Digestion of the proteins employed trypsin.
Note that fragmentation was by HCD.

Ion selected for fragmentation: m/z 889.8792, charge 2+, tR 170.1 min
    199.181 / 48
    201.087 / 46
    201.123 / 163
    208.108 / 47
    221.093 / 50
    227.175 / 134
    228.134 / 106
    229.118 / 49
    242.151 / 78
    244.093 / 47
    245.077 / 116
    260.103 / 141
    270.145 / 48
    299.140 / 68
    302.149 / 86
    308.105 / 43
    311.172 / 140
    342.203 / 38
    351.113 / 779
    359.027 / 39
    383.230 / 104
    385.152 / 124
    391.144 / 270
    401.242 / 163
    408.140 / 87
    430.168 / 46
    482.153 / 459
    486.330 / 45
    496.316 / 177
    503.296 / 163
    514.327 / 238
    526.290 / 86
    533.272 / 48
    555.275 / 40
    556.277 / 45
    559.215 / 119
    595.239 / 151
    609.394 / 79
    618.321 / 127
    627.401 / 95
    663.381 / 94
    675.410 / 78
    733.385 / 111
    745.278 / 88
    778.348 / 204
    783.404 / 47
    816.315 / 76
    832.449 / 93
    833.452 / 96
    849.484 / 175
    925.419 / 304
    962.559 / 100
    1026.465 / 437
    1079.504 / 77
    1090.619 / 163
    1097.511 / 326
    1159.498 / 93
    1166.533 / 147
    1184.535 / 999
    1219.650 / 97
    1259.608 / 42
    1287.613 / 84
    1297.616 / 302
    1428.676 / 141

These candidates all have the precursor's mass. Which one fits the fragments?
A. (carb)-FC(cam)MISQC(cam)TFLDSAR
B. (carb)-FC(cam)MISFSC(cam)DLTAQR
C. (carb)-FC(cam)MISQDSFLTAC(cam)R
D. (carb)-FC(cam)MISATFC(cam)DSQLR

D, peptide (carb)-FC(cam)MISATFC(cam)DSQLR. Ion matches (b and y): 7 for A, 7 for B, 7 for C and 12 for D.

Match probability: 90%
Annotation:
internal IS: 201.12
internal QL: 242.15
internal FC(cam): 308.11
b2: 351.11
b3: 482.15
y4: 503.30
b4: 595.24
y5: 618.32
y6: 778.35
y7: 925.42
y8: 1026.47
y9-H2O: 1079.50
y9: 1097.51
y10-H2O: 1166.53
y10: 1184.54
y11: 1297.62
y12: 1428.68